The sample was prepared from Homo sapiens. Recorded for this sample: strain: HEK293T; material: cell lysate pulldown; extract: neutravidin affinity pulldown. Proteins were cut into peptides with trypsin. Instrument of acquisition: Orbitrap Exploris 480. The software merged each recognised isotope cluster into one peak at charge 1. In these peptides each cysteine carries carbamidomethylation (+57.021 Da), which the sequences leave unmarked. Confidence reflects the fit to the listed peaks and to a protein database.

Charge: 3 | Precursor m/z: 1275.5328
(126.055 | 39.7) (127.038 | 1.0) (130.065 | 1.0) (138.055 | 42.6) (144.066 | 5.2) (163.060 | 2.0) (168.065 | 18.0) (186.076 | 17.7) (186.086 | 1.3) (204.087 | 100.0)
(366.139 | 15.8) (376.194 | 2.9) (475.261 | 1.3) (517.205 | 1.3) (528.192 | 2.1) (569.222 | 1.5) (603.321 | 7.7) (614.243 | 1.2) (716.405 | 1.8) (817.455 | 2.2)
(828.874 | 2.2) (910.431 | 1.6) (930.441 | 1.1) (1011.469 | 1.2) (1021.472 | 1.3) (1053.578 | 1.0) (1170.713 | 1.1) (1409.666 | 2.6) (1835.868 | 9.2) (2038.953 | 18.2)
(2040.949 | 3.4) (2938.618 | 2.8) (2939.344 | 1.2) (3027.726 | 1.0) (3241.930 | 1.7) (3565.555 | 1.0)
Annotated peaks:
376.19 → y(3)
475.26 → y(4)
603.32 → y(6)
716.41 → y(7)
817.46 → y(8)
517.21 → b(4)
138.06 → oxonium HexNAc fragment
144.07 → oxonium HexNAc fragment
168.07 → oxonium HexNAc-2H2O
186.08 → oxonium HexNAc-H2O
204.09 → oxonium HexNAc
366.14 → oxonium HexHexNAc
528.19 → oxonium Hex2HexNAc
1835.87 → Y0
2038.95 → Y1
Best candidate: WTNDLGSN[+1987.7138]MTIGAVNSR picked at isotope +1 (fairly confident)
Theoretical neutral mass: 3822.5770 Da
Bonds covered: 6 of 16
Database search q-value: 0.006
Protein match: Avidin (AVD, P02701)
Residues: 34-50